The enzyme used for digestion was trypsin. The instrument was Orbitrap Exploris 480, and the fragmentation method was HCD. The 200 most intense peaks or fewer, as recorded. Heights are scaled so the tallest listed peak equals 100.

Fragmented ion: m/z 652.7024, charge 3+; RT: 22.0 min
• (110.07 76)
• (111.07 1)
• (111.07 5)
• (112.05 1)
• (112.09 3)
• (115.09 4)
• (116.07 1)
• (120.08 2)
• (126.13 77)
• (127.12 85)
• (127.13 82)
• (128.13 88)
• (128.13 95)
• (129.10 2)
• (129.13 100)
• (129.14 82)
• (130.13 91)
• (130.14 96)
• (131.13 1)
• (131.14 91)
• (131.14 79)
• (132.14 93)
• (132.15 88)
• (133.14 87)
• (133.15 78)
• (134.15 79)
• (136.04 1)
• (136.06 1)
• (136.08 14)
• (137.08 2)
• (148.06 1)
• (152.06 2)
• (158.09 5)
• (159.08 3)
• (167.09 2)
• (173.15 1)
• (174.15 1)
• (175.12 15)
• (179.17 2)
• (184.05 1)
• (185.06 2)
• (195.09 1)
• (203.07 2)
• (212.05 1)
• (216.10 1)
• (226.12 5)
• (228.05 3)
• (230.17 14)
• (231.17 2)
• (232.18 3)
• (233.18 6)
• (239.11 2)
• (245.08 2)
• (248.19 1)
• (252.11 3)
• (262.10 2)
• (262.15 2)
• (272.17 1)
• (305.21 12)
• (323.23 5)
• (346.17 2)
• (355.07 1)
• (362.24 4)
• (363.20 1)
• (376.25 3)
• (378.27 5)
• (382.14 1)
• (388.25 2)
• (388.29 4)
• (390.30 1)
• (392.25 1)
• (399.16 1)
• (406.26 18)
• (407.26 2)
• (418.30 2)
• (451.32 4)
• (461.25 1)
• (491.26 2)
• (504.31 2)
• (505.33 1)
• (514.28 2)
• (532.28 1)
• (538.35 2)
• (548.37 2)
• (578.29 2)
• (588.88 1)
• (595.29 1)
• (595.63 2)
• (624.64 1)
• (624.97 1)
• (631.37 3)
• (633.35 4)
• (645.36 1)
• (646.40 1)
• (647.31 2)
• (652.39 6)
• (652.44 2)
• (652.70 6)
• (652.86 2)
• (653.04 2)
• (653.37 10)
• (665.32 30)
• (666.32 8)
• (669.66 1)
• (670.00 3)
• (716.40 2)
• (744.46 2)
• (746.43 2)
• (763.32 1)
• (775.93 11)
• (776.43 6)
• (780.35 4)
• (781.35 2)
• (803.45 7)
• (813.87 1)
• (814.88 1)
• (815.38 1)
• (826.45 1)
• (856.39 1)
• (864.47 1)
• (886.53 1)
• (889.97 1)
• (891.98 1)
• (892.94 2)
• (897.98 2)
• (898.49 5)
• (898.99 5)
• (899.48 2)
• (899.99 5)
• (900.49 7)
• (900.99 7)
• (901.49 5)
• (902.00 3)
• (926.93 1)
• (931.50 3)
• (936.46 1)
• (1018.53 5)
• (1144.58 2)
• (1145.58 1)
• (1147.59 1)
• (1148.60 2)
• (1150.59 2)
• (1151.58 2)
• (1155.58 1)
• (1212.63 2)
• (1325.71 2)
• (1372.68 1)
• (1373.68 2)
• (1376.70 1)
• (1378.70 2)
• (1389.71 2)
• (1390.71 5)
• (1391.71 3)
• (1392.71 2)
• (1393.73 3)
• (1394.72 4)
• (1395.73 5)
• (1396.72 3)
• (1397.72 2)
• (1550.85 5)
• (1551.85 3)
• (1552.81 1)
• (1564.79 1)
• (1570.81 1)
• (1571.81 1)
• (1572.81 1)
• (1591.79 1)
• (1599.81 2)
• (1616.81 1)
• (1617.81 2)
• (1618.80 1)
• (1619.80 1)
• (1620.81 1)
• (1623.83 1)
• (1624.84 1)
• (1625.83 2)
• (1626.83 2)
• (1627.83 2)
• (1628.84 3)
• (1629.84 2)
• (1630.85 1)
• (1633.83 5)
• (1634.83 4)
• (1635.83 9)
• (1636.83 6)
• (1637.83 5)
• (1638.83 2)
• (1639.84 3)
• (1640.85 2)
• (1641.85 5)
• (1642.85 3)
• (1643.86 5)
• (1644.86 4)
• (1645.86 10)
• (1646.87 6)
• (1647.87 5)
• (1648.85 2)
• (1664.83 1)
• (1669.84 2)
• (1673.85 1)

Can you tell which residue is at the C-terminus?
Arginine (R)

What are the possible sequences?
  [+304.2071]-TPQLK[+304.2071]DSSQTSR: high, 99%

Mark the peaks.
175.12 = y1, 262.15 = y2, 363.20 = y3, 491.26 = y4, 578.29 = y5, 665.32 = y6, 780.35 = y7, 1550.85 = y11, 775.93 = y11^2, 406.26 = b1, 631.37 = b3, 744.46 = b4, 588.88 = b5^2, 646.40 = b6^2, 158.09 = y1-17, 346.17 = y3-17, 647.31 = y6-18, 763.32 = y7-17, 378.27 = a1, 652.70 = parent^3, 886.53 = int PQLK[+304.2071]D, 112.09 = immonium R-17, 305.21 = whole tag, 126.13 = reporter ion, 127.12 = reporter ion, 127.13 = reporter ion, 128.13 = reporter ion, 128.13 = reporter ion, 129.13 = reporter ion, 129.14 = reporter ion, 130.13 = reporter ion, 130.14 = reporter ion, 131.13 = reporter ion, 131.14 = reporter ion, 131.14 = reporter ion, 132.14 = reporter ion, 132.15 = reporter ion, 133.14 = reporter ion, 133.15 = reporter ion, 134.15 = reporter ion, 407.26 = b1 13C, 653.04 = parent^3 13C, 666.32 = y6 13C, 776.43 = y11^2 13C, 781.35 = y7 13C, 1551.85 = y11 13C

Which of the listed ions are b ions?
b1, b3, b4, b5 and b6.

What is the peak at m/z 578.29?
That's y5 at m/z 578.29, in other words the last 5 residues (SQTSR), charge 1+.

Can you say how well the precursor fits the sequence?
The m/z should be 652.7050 in theory, so the error is -4.0 ppm.